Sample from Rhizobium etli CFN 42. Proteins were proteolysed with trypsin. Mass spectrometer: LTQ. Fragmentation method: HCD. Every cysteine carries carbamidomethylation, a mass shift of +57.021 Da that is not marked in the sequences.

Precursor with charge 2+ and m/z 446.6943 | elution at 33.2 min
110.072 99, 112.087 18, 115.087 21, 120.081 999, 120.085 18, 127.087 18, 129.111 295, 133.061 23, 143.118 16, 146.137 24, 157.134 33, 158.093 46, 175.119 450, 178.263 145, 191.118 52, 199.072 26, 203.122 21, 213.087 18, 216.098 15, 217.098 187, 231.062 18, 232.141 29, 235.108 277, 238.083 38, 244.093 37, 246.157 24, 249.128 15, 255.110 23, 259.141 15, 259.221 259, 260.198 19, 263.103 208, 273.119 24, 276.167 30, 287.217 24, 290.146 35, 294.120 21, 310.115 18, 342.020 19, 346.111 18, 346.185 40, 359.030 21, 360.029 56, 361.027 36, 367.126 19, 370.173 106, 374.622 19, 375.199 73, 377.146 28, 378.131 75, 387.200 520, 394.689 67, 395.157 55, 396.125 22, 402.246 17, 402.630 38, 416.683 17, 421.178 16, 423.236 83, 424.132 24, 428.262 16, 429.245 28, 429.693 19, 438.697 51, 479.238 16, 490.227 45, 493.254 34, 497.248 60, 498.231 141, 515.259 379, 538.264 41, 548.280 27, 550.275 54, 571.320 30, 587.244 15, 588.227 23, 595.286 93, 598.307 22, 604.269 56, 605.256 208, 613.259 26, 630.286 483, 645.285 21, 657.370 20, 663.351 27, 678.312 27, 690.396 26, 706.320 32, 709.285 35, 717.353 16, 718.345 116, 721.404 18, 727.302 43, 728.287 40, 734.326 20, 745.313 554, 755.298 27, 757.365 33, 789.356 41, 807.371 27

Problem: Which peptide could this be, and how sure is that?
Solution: FDDQPDR - 99%

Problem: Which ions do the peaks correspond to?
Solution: y1 175.119, y2 290.146, y3 387.200, y4 515.259, y5 630.286, y6 745.313, b2 263.103, b3 378.131, y1-NH3 158.093, y2-NH3 273.119, y3-NH3 370.173, y4-H2O 497.248, y4-NH3 498.231, y4-H2O²⁺ 249.128, y5-NH3 613.259, y6-H2O 727.302, y6-NH3 728.287, a2 235.108, internal-PD 213.087, internal-DQ-CO 216.098, internal-DD 231.062, internal-DQ 244.093, imm R-NH3 112.087, imm F 120.081

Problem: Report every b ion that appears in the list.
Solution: b2 and b3.

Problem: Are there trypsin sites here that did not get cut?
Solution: Count: 0.

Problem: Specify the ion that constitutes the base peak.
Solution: What appears at m/z 120.081 is imm F, namely the immonium ion of phenylalanine.

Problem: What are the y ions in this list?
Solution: y1, y2, y3, y4, y5 and y6.